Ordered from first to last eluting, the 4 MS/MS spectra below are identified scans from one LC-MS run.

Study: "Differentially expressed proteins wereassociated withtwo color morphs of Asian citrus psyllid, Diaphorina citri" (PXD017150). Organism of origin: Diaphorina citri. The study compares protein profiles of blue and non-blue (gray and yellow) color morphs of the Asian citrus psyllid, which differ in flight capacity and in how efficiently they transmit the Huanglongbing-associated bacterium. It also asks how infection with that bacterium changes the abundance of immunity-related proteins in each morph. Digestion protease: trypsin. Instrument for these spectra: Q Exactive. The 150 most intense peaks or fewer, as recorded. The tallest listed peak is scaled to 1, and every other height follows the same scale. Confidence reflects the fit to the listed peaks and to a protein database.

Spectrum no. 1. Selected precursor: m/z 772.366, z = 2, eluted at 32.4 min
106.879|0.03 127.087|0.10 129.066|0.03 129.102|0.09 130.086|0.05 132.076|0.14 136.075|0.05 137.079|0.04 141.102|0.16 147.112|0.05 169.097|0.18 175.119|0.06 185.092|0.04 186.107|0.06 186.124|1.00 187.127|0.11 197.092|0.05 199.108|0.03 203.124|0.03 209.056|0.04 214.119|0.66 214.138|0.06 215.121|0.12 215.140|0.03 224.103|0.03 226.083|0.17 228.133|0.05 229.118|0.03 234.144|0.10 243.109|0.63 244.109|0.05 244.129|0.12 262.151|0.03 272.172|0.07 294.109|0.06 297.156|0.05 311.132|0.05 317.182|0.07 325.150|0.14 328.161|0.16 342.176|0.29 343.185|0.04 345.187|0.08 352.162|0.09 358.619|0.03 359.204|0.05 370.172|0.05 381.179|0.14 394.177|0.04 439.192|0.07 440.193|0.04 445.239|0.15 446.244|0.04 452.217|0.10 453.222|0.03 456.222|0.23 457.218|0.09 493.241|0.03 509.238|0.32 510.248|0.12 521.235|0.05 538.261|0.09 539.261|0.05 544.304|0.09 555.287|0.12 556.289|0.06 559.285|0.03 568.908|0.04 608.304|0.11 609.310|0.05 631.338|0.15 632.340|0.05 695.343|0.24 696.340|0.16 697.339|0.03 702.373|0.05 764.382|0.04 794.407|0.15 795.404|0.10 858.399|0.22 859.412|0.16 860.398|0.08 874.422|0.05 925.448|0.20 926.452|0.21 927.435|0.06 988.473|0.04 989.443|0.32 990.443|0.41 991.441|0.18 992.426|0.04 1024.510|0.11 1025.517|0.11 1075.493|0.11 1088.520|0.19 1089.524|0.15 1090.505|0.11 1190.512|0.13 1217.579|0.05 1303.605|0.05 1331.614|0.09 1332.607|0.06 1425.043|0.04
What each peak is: 186.124: a(2)+, 214.119: b(2)+, 243.109: int. NQ, 509.238: y(5)+, 989.443: y(9)+, 342.176: int. VNQ, 695.343: y(7)+, 456.222: b(4)+, 858.399: y(8)+, 926.452: y(9)-CH4SO+ iso1, 925.448: y(9)-CH4SO+, 1088.520: y(10)+, 328.161: b(3)+, 696.340: y(7)+ iso1, 631.338: y(7)-CH4SO+, 1089.524: y(10)+ iso1, 794.407: y(8)-CH4SO+, 445.239: y(5)-CH4SO+, 381.179: y(3)+, 244.129: int. SVG, 215.121: b(2)+ iso1, 555.287: b(5)+, 187.127: a(2)+ iso1, 608.304: y(6)+, 1024.510: y(10)-CH4SO+, 1025.517: y(10)-CH4SO+ iso1, 1075.493: b(10)-NH3+, 795.404: y(8)-CH4SO+ iso1, 452.217: y(4)+, 234.144: y(2)+, 544.304: y(6)-CH4SO+, 129.102: y(1)-H2O+, 538.261: b(5)-NH3+, 317.182: y(3)-CH4SO+, 439.192: b(4)-NH3+, 556.289: b(5)+ iso1, 130.086: y(1)-NH3+, 147.112: y(1)+, 609.310: y(6)+ iso1, 539.261: b(5)-NH3+ iso1, 197.092: b(2)-NH3+, 632.340: y(7)-CH4SO+ iso1, 228.133: int. QV, 311.132: b(3)-NH3+, 136.075: imm. Y, 394.177: int. VMY, 446.244: y(5)-CH4SO+ iso1, 697.339: y(7)+ iso2, 453.222: y(4)+ iso1, 129.066: int. GA
Possible identities:
  NVNQVMYSVGAM(+15.99)SK - near certain, 99%
From protein: Myosin heavy chain, muscle-like isoform X6 (LOC103524328, A0A3Q0JLL3)

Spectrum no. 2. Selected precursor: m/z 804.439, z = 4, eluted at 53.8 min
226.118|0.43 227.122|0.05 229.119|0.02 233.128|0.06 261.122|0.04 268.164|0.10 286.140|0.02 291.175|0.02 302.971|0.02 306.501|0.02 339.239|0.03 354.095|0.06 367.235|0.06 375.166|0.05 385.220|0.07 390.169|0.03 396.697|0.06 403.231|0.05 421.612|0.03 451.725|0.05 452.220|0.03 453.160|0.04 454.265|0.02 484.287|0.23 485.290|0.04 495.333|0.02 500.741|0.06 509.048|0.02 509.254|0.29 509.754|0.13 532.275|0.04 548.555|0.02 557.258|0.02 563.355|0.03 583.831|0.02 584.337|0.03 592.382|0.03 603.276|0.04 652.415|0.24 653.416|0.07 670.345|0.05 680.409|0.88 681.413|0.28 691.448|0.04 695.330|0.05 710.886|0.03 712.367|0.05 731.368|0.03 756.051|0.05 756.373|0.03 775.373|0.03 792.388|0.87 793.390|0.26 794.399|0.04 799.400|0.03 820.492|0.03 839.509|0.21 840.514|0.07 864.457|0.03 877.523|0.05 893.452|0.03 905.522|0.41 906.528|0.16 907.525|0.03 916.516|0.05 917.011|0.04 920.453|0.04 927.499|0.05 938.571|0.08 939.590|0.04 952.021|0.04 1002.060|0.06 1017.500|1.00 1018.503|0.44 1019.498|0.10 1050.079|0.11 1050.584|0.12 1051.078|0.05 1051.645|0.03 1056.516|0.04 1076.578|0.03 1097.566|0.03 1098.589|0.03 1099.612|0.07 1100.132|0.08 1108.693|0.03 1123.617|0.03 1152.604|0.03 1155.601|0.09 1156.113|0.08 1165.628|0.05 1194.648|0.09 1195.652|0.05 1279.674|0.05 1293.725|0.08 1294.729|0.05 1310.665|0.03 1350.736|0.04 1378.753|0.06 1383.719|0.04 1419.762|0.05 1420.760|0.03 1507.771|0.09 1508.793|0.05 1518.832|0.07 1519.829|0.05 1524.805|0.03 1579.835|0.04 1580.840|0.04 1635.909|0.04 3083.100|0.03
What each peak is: 1017.500: y(8)+, 680.409: b(6)+, 792.388: y(6)+, 1018.503: y(8)+ iso1, 226.118: int. PQ, 905.522: b(8)+, 509.254: y(8)++, 681.413: b(6)+ iso1, 793.390: y(6)+ iso1, 652.415: a(6)+, 484.287: b(4)+, 906.528: b(8)+ iso1, 509.754: y(8)++ iso1, 1050.584: b(19)++ iso1, 1050.079: b(19)++, 268.164: int. PVA, 1019.498: y(8)+ iso2, 1507.771: b(13)+, 1155.601: y(20)++, 653.416: a(6)+ iso1, 1099.612: b(20)++, 385.220: b(3)+, 1378.753: b(12)+, 500.741: y(8)-NH3++, 367.235: int. VPVA, 396.697: y(6)++, 233.128: int. PY-CO, 1051.078: b(19)++ iso2, 916.516: b(16)++, 1279.674: b(11)+, 375.166: int. PYN, 695.330: y(5)+, 403.231: y(3)+, 1165.628: b(10)+, 451.725: y(7)-H2O++, 227.122: int. PQ iso1, 877.523: a(8)+, 920.453: y(7)+, 917.011: b(16)++ iso1, 1579.835: y(14)+, 532.275: y(4)+, 794.399: y(6)+ iso2, 1635.909: b(14)+, 261.122: int. PY, 485.290: b(4)+ iso1, 1383.719: y(12)+, 1580.840: y(14)+ iso1, 603.276: int. PYNVE, 563.355: int. PVPVAV, 731.368: int. PYNVEK, 390.169: int. PYE, 775.373: y(6)-NH3+, 907.525: b(8)+ iso2, 1098.589: y(19)-NH3++, 452.220: y(7)-NH3++, 454.265: int. VEKP, 291.175: b(5)++, 229.119: int. VE
Possible identities:
  RVEVPVPQPYNVEKPVPVAVPQPYEVER - near certain, 99%
From protein: Titin-like (LOC103505019, A0A1S4E664)

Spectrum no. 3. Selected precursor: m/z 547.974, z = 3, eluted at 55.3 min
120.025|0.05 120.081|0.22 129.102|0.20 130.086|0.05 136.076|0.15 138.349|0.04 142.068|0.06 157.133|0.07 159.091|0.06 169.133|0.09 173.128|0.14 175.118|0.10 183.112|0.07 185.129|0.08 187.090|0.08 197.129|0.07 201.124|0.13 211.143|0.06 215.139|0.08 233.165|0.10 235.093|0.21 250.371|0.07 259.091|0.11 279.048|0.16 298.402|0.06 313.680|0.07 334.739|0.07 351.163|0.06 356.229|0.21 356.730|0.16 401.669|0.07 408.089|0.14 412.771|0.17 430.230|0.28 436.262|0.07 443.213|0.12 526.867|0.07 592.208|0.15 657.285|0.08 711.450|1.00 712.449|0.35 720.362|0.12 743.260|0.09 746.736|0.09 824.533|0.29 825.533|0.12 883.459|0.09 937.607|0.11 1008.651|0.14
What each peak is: 711.450: y(6)+, 712.449: y(6)+ iso1, 824.533: y(7)+, 356.229: y(6)++, 235.093: a(2)+, 412.771: y(7)++, 356.730: y(6)++ iso1, 1008.651: y(9)+, 408.089: int. C(+45.99)EE, 825.533: y(7)+ iso1, 443.213: int. EEIA, 937.607: y(8)+, 175.118: y(1)+
Possible identities:
  IC(+45.99)EEIAIIPTKPLR - very likely, 90%
From protein: Small ribosomal subunit protein eS17 (Q0PXZ4)

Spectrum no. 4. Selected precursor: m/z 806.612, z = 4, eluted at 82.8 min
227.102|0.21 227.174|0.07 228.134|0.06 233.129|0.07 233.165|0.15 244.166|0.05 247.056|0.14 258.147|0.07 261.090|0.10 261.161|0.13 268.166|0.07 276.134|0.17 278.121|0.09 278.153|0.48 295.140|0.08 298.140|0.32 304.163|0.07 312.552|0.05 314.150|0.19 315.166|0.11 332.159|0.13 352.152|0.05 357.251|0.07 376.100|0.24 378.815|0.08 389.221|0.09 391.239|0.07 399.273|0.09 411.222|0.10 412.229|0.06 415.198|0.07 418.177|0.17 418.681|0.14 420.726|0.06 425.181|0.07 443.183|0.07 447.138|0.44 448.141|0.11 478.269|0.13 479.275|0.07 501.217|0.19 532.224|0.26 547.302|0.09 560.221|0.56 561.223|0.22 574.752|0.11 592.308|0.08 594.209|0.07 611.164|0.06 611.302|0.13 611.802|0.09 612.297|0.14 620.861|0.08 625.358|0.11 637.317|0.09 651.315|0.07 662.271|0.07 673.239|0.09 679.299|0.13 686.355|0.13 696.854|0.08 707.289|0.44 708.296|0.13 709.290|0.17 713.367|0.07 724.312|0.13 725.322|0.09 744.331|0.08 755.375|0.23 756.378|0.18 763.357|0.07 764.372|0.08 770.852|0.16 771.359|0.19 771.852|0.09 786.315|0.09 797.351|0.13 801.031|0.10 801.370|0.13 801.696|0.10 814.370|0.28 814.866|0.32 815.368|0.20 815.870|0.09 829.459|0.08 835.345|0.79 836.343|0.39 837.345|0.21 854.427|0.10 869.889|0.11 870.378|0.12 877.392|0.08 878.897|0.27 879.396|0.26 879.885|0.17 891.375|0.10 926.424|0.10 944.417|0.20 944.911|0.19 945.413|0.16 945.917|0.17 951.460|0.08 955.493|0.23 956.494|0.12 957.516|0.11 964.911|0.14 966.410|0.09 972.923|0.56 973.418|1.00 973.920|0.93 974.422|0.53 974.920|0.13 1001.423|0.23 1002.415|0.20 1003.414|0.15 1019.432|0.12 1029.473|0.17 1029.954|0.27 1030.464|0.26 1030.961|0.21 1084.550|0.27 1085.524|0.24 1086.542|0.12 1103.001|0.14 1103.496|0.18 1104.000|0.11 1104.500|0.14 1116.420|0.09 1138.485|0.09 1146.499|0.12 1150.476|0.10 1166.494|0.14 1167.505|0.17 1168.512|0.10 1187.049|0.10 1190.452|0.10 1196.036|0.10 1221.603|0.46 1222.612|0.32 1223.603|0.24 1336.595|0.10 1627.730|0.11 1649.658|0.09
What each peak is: 973.418: y(17)++ iso1, 973.920: y(17)++ iso2, 835.345: b(7)+, 560.221: b(5)+, 972.923: y(17)++, 974.422: y(17)++ iso3, 278.153: y(2)+, 1221.603: y(10)+, 447.138: b(4)+, 707.289: b(6)+, 836.343: b(7)+ iso1, 814.866: y(14)++ iso1, 298.140: int. PEA, 1222.612: y(10)+ iso1, 814.370: y(14)++, 878.897: y(15)++, 1084.550: y(9)+, 532.224: a(5)+, 879.396: y(15)++ iso1, 376.100: b(3)+, 955.493: y(8)+, 1001.423: b(9)-H2O+, 755.375: y(6)+, 561.223: b(5)+ iso1, 837.345: b(7)+ iso2, 227.102: int. PE, 944.417: y(16)++, 815.368: y(14)++ iso2, 771.359: y(13)++ iso1, 314.150: int. PSF-H2O, 944.911: y(16)++ iso1, 1103.496: y(19)++ iso1, 756.378: y(6)+ iso1, 1029.473: y(18)++, 945.917: y(16)++ iso3, 276.134: int. FQ, 1167.505: b(10)+ iso1, 945.413: y(16)++ iso2, 770.852: y(13)++, 233.165: int. LF-CO, 1166.494: b(10)+, 1103.001: y(19)++, 247.056: b(2)+, 1104.500: y(19)++ iso3, 708.296: b(6)+ iso1, 686.355: int. PEALFQ, 261.161: int. LF, 611.302: y(10)++, 679.299: a(6)+, 478.269: y(4)+, 332.159: int. PSF, 870.378: y(15)-NH3++, 1019.432: b(9)+, 956.494: y(8)+ iso1, 1146.499: y(20)++, 448.141: b(4)+ iso1, 315.166: int. NSI, 1627.730: y(14)+, 869.889: y(15)-H2O++, 1104.000: y(19)++ iso2, 1168.512: b(10)+ iso2, 926.424: y(24)+++, 411.222: int. PEAL, 1336.595: b(12)+, 261.090: int. ME, 611.802: y(10)++ iso1, 815.870: y(14)++ iso3, 389.221: int. LFQ, 592.308: y(5)+, 479.275: y(4)+ iso1, 391.239: y(3)+
Possible identities:
  C(+45.99)PEALFQPSFLGMESC(+45.99)GIHETVYNSIMK - near certain, 98%